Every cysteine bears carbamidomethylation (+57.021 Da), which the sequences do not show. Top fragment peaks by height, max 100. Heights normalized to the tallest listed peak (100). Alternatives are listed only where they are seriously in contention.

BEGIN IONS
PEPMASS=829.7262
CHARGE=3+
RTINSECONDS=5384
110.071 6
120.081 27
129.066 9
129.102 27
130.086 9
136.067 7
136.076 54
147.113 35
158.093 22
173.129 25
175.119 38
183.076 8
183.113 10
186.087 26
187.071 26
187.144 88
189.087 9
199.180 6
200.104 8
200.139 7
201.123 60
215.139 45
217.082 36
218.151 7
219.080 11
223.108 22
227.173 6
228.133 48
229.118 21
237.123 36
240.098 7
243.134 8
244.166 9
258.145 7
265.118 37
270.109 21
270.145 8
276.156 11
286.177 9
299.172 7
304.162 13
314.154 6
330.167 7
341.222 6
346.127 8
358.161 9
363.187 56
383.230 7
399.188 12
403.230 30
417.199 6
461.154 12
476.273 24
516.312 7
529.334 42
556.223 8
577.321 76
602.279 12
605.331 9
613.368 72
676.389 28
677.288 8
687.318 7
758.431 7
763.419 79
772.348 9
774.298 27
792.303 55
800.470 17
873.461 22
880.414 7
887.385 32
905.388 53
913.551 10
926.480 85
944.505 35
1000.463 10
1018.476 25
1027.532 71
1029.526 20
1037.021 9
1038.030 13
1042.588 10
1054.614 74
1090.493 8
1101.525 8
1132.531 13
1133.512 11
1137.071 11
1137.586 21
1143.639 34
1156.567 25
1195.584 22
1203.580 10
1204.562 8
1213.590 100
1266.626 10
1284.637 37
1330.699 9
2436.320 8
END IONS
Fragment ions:
147.113,y1
276.156,y2
363.187,y3
476.273,y4
577.321,y5
676.389,y6
763.419,y7
926.480,y8
1027.532,y9
1156.567,y10
1213.590,y11
1284.637,y12
201.123,b2
677.288,b6
792.303,b7
905.388,b8
1018.476,b9
1132.531,b10
1203.580,b11
129.102,y1-H2O
130.086,y1-NH3
258.145,y2-H2O
1195.584,y11-H2O
1266.626,y12-H2O
183.113,b2-H2O
314.154,b3-H2O
774.298,b7-H2O
887.385,b8-H2O
1000.463,b9-H2O
173.129,a2
129.066,int. AG
158.093,int. NA-CO
186.087,int. NA
187.071,int. GE
187.144,int. TL-CO
189.087,int. SE-CO
199.180,int. LL-CO
200.104,int. AAG
200.139,int. LN-CO
215.139,int. TL
217.082,int. SE
219.080,int. SM
227.173,int. LL
228.133,int. LN
229.118,int. DL
237.123,int. TY-CO
265.118,int. TY
299.172,int. LNA
330.167,int. LSE
346.127,int. SEE
358.161,int. EDL
461.154,int. SEED
136.076,immonium Y
Best candidate: ISMSEEDLLNAAGETYSVTLSEK, good, 90%
PTMs: none
Elemental formula: C105H171N25O42S
Explained intensity: 67%
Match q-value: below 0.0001
Protein match: Plastocyanin, chloroplastic (PETE, P17340)
Protein positions: 126-148
Neutral mass: 2486.157 Da
Order taken from the database: I1-S2, M3-E6

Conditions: The specimen is from Solanum lycopersicum. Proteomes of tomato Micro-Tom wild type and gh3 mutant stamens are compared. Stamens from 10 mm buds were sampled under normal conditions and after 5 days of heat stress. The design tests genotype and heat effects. Sample details: strain: Micro-Tom; material: stamens from 10 mm floral buds. Digestion protease: trypsin. Measured on Q Exactive.